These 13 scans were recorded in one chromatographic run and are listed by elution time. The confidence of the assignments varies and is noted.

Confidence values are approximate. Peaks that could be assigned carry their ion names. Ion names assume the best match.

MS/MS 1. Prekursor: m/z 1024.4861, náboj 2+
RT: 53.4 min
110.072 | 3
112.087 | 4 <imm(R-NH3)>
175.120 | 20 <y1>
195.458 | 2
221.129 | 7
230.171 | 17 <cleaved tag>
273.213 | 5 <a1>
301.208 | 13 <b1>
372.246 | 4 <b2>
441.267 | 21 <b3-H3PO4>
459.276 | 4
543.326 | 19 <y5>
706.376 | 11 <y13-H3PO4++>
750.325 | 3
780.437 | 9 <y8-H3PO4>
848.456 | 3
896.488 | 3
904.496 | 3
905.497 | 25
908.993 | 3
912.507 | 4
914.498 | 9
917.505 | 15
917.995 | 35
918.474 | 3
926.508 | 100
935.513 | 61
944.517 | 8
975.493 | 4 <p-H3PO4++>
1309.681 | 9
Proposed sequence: [TMT6plex]-AAS[Phospho]PYSQRPAS[Phospho]PTAVR - more likely than not; or [TMT6plex]-AASPYS[Phospho]QRPAS[Phospho]PTAVR - less likely
Neutral mass: 2046.958 Da

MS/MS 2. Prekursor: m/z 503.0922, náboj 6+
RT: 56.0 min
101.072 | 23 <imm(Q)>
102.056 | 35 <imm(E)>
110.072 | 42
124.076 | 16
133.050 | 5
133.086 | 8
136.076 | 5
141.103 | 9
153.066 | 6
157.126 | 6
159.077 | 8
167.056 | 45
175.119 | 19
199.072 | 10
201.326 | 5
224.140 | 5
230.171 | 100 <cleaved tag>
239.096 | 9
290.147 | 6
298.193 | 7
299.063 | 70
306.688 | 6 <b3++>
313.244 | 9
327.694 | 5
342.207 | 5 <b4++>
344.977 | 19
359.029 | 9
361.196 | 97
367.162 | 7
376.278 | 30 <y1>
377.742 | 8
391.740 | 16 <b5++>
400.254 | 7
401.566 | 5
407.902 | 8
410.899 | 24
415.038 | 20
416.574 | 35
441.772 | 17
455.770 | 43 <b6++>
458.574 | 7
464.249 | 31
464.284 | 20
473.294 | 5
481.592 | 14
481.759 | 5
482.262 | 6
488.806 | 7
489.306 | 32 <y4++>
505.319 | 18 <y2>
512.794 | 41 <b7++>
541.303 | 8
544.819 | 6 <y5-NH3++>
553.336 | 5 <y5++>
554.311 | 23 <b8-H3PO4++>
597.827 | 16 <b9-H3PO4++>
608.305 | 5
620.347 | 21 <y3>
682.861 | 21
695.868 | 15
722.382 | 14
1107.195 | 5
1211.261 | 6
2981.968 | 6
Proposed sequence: [TMT6plex]-RPEAVQNT[Phospho]SVDASEDQK[TMT6plex]DEK[TMT6plex] - highly likely; or [TMT6plex]-RPEAVQNTS[Phospho]VDASEDQK[TMT6plex]DEK[TMT6plex] - less likely
Precursor error: +2.8 ppm; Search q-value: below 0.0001; Neutral mass: 3012.510 Da

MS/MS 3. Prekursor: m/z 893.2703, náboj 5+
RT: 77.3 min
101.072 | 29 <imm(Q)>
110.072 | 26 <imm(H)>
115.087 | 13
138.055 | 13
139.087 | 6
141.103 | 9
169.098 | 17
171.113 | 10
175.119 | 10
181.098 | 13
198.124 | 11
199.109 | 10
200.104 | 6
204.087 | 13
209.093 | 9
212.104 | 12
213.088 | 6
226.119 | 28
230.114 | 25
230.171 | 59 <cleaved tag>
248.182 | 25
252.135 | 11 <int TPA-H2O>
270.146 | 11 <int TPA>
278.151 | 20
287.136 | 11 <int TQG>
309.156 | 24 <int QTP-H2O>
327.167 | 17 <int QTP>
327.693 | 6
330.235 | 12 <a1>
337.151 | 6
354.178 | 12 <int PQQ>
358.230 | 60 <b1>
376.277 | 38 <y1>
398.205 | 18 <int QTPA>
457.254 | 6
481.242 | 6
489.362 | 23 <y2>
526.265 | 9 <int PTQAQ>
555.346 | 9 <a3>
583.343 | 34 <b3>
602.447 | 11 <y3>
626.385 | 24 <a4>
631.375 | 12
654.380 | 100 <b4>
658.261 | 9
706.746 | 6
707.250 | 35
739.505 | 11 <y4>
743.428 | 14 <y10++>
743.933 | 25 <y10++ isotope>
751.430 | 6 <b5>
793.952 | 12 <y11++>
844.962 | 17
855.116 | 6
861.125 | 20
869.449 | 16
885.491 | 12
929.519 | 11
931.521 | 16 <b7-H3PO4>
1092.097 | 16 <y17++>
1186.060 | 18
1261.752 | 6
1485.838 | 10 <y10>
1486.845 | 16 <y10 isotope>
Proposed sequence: [TMT6plex]-QPQAPPT[Phospho]PQQTPATQTQGLPTQAQATPQHQQQHLLK[TMT6plex] - more likely than not; or [TMT6plex]-QPQAPPTPQQT[Phospho]PATQTQGLPTQAQATPQHQQQHLLK[TMT6plex] - less likely
Neutral mass: 4461.315 Da

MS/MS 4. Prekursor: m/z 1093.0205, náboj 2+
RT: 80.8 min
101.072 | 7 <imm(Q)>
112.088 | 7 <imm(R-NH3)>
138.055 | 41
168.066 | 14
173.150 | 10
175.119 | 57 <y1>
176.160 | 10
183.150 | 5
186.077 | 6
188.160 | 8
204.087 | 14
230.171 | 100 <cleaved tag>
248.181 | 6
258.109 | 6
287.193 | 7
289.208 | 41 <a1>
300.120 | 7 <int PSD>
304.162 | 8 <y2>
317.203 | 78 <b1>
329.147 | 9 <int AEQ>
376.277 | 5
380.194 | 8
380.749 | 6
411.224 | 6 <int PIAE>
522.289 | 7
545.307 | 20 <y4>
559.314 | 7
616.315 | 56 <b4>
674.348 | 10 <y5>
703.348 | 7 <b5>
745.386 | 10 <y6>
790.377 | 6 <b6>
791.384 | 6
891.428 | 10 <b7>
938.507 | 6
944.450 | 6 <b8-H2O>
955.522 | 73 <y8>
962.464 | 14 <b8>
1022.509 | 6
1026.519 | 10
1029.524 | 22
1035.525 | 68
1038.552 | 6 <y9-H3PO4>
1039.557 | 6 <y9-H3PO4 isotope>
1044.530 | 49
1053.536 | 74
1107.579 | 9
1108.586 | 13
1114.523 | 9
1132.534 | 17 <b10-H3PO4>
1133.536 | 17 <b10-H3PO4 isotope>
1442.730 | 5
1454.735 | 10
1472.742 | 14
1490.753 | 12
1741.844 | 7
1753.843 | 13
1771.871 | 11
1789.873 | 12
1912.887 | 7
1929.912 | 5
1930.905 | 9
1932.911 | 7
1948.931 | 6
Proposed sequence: [TMT6plex]-SPSDSSTAST[Phospho]PIAEQIER - highly likely; or [TMT6plex]-SPSDSSTAS[Phospho]TPIAEQIER - less likely
Precursor error: +5.2 ppm; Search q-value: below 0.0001; Neutral mass: 2184.026 Da

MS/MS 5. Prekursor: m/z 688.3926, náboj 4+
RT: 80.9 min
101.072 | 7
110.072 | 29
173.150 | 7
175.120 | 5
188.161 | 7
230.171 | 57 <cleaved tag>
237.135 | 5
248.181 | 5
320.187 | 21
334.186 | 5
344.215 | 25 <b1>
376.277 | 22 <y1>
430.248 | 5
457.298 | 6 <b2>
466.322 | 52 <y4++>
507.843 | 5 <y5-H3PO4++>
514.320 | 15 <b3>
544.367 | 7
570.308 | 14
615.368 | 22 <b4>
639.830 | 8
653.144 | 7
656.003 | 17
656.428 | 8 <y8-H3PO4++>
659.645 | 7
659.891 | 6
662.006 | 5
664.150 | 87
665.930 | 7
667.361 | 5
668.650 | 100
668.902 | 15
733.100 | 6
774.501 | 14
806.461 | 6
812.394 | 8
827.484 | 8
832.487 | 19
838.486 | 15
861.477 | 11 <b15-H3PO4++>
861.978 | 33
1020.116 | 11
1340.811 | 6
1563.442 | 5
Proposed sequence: [TMT6plex]-NLGTPTSSTPRPSIT[Phospho]PTK[TMT6plex]K[TMT6plex] - more likely than not; or [TMT6plex]-NLGTPTSSTPRPS[Phospho]ITPTK[TMT6plex]K[TMT6plex] - less likely
Neutral mass: 2749.541 Da

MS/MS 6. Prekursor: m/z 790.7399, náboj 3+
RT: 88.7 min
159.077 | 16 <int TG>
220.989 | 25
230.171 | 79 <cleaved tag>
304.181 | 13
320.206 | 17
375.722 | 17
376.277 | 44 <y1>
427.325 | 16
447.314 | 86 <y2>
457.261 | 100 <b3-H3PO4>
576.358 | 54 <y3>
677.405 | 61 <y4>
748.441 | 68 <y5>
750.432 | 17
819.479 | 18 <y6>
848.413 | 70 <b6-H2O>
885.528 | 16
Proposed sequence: [TMT6plex]-TGS[Phospho]PLTVATGNDQAATEAK[TMT6plex] - more likely than not; or [TMT6plex]-T[Phospho]GSPLTVATGNDQAATEAK[TMT6plex] - less likely
Neutral mass: 2369.198 Da

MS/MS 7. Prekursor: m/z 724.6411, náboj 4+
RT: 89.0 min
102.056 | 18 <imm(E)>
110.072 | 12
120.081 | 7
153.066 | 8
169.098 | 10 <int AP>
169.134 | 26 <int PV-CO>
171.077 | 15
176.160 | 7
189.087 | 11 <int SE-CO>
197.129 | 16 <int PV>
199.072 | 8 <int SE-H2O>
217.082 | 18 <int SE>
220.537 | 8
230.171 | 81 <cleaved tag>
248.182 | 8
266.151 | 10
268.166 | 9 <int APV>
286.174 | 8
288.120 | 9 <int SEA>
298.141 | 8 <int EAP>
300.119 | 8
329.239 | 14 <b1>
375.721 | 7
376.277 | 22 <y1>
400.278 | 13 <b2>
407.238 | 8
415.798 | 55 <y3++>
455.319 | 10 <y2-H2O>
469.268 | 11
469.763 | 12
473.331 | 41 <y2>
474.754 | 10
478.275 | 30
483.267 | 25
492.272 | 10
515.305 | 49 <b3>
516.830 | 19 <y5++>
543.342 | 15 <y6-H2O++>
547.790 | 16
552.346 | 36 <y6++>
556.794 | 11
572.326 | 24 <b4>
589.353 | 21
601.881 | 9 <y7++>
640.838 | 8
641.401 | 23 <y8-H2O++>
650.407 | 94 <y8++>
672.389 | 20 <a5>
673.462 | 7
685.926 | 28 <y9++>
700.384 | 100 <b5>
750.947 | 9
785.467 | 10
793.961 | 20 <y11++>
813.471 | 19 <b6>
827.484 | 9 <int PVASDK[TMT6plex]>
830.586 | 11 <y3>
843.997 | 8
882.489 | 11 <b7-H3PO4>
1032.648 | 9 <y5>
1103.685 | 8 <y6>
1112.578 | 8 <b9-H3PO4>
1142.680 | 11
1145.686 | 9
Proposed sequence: [TMT6plex]-VADGQIS[Phospho]TEVSEAPVASDK[TMT6plex]PK[TMT6plex] - about even; or [TMT6plex]-VADGQIST[Phospho]EVSEAPVASDK[TMT6plex]PK[TMT6plex] - less likely
Neutral mass: 2894.535 Da

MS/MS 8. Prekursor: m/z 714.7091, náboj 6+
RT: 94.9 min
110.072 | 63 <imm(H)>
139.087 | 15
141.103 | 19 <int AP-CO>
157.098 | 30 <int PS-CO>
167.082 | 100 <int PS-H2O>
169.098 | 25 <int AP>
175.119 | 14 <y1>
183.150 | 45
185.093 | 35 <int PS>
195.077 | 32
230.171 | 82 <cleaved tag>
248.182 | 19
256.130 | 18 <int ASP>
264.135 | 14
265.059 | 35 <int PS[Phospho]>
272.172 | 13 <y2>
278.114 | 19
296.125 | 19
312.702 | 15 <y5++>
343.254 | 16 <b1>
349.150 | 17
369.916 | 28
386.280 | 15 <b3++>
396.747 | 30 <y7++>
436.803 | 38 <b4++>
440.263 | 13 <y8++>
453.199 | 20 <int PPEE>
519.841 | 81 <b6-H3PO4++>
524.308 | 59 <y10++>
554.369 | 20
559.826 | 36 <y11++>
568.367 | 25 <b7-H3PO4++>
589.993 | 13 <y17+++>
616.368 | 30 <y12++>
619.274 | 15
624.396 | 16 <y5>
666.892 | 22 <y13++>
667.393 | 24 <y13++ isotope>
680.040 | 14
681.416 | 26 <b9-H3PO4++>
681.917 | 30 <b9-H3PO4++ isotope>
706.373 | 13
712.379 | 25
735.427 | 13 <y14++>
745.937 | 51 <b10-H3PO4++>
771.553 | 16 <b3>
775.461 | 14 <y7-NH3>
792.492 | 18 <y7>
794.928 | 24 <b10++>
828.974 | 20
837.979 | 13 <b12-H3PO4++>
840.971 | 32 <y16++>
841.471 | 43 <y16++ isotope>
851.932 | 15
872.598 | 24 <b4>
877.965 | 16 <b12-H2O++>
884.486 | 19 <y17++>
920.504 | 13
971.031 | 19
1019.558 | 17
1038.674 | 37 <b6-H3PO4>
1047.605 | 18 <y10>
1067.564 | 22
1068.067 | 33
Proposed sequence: [TMT6plex]-IAK[TMT6plex]TPS[Phospho]PPEEPSPLPS[Phospho]PTASPNHTLAPASPAPVRPR - about even; or [TMT6plex]-IAK[TMT6plex]TPS[Phospho]PPEEPS[Phospho]PLPSPTASPNHTLAPASPAPVRPR - less likely; or [TMT6plex]-IAK[TMT6plex]TPS[Phospho]PPEEPSPLPSPTAS[Phospho]PNHTLAPASPAPVRPR - less likely; or [TMT6plex]-IAK[TMT6plex]TPS[Phospho]PPEEPSPLPSPT[Phospho]ASPNHTLAPASPAPVRPR - less likely
Neutral mass: 4282.211 Da

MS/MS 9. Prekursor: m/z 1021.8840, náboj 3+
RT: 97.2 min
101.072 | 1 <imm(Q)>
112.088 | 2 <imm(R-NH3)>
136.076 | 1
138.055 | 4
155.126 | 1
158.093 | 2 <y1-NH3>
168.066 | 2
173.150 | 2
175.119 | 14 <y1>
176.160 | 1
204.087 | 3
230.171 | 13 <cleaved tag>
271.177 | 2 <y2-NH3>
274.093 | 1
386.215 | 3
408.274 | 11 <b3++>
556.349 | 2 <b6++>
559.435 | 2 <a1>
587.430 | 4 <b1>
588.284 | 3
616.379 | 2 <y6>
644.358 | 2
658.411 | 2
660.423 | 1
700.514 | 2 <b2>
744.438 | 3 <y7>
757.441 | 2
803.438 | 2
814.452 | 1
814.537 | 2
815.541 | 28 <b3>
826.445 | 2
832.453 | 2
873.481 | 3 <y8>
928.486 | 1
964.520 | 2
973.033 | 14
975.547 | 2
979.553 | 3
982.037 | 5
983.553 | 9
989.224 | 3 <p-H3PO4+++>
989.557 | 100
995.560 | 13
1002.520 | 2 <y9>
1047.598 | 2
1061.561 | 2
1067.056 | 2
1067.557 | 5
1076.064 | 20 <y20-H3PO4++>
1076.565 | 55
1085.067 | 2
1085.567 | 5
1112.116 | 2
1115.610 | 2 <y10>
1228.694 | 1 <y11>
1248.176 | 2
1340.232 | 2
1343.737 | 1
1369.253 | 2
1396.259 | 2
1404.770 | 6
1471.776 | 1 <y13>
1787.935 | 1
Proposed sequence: [TMT6plex]-K[TMT6plex]LDPAQSAS[Phospho]RENLLEEQGSIALR - about even; or [TMT6plex]-K[TMT6plex]LDPAQS[Phospho]ASRENLLEEQGSIALR - about even
Neutral mass: 3062.630 Da

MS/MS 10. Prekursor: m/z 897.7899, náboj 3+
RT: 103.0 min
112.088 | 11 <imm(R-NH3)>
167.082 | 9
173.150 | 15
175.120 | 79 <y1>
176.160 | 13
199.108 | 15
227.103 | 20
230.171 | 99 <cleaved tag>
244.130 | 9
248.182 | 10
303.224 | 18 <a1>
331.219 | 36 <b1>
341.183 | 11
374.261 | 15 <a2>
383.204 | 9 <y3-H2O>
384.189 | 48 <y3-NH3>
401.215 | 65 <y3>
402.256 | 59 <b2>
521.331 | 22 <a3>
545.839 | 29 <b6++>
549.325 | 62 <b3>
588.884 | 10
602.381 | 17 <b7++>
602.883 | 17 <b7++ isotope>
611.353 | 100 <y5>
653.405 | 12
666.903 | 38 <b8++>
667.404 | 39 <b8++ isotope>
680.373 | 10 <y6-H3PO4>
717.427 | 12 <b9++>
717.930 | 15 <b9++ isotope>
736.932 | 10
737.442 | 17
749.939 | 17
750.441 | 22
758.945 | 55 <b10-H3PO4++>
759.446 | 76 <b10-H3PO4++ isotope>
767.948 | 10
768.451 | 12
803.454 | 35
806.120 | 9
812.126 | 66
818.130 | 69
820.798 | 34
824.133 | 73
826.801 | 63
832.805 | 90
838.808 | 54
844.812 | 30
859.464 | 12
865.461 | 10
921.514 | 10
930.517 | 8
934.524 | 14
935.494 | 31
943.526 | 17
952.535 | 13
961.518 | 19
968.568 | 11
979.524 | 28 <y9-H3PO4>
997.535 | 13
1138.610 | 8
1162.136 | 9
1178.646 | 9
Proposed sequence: [TMT6plex]-TAFPSK[TMT6plex]LETT[Phospho]PTTS[Phospho]PLPER - more likely than not; or [TMT6plex]-TAFPSK[TMT6plex]LET[Phospho]TPTTS[Phospho]PLPER - less likely
Neutral mass: 2690.348 Da

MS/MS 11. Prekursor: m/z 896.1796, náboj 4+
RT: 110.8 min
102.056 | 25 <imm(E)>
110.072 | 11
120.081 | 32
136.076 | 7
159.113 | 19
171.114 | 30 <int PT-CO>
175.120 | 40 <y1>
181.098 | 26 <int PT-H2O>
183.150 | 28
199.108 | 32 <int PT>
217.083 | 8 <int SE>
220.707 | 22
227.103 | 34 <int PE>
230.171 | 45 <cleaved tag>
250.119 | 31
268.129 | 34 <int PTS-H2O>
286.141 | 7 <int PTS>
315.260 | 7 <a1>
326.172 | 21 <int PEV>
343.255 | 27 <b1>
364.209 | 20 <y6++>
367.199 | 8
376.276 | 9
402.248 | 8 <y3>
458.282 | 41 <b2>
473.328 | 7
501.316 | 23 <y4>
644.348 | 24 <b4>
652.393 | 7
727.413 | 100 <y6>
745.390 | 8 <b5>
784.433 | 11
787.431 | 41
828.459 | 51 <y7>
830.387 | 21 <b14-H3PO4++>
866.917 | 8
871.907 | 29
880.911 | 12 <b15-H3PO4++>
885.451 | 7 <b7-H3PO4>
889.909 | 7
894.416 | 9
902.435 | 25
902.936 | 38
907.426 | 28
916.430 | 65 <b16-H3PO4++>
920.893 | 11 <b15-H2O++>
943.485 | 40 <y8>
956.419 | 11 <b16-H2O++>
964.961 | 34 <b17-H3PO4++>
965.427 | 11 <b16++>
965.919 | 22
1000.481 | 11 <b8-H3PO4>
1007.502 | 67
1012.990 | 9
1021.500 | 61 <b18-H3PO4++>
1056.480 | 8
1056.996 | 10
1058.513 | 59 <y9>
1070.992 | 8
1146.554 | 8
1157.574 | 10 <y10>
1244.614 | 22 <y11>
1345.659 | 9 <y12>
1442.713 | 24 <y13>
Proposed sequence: [TMT6plex]-LDGETAS[Phospho]DSESRAETAPLPTSVDDTPEVLNR - about even; or [TMT6plex]-LDGET[Phospho]ASDSESRAETAPLPTSVDDTPEVLNR - less likely; or [TMT6plex]-LDGETASDS[Phospho]ESRAETAPLPTSVDDTPEVLNR - less likely; or [TMT6plex]-LDGETASDSES[Phospho]RAETAPLPTSVDDTPEVLNR - less likely
Neutral mass: 3580.689 Da

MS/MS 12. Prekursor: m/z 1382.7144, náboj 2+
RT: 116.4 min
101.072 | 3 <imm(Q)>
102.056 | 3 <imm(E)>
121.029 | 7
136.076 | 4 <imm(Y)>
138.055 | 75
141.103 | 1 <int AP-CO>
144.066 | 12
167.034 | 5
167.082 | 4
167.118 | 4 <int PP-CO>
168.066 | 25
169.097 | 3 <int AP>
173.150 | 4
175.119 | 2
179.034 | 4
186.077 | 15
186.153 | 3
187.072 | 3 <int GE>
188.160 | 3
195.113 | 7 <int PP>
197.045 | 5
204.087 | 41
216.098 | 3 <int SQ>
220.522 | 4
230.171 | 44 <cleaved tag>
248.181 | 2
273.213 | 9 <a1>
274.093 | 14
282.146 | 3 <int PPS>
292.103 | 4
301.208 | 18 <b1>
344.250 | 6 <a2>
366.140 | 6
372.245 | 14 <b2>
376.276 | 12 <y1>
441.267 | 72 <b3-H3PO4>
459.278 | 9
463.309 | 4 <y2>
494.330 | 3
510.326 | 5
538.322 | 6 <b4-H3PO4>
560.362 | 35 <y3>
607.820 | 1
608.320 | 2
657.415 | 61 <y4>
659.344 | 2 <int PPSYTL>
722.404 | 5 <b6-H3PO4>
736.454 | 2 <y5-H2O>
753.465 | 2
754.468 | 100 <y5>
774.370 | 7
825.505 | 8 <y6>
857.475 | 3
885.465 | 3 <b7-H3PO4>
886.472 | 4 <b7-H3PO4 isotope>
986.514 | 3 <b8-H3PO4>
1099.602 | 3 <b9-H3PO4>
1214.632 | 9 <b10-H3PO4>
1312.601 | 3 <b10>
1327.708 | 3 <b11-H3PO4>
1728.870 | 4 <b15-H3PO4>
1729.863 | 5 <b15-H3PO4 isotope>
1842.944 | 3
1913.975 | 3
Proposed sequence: [TMT6plex]-AAS[Phospho]PPSYTLDLGESQLAPPPSK[TMT6plex] - about even; or [TMT6plex]-AASPPS[Phospho]YTLDLGESQLAPPPSK[TMT6plex] - less likely; or [TMT6plex]-AASPPSYT[Phospho]LDLGESQLAPPPSK[TMT6plex] - less likely
Neutral mass: 2763.414 Da

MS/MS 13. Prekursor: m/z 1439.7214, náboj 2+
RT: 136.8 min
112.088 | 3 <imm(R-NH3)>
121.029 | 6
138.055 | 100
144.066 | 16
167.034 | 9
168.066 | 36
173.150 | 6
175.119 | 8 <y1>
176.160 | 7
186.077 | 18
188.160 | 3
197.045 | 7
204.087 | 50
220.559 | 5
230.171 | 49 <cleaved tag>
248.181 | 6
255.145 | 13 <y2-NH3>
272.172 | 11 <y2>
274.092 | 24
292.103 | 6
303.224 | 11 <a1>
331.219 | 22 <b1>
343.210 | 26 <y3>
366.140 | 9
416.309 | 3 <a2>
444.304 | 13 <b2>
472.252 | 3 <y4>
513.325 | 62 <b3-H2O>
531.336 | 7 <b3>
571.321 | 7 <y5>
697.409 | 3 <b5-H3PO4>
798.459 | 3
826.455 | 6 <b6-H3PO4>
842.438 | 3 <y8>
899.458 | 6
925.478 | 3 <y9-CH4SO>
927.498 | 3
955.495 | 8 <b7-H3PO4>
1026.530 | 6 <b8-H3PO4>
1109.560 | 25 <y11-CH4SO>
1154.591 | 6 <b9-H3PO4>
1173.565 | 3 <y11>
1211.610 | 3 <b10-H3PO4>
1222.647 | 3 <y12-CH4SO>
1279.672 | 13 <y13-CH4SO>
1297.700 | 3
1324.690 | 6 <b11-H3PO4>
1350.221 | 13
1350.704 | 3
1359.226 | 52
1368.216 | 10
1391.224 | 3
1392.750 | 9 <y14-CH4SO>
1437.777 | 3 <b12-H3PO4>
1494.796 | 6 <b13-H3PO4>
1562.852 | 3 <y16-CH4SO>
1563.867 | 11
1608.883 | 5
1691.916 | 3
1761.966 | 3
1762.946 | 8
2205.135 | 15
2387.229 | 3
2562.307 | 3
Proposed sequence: [TMT6plex]-TLSPS[Phospho]EEAQGLLGLPSM[Oxidation]AAEVEAPR - more likely than not; or [TMT6plex]-TLS[Phospho]PSEEAQGLLGLPSM[Oxidation]AAEVEAPR - less likely
Neutral mass: 2877.428 Da

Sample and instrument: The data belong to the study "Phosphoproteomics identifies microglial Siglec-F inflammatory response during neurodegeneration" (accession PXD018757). The sample was obtained from Mus musculus. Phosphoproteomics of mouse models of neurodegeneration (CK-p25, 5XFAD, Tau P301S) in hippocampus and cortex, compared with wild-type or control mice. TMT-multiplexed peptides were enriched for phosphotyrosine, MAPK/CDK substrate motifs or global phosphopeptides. Sample details: method: TMT labelled, phosphopeptide enrichment, LC-MS/MS. Enzyme: trypsin. The fragmentation method was HCD.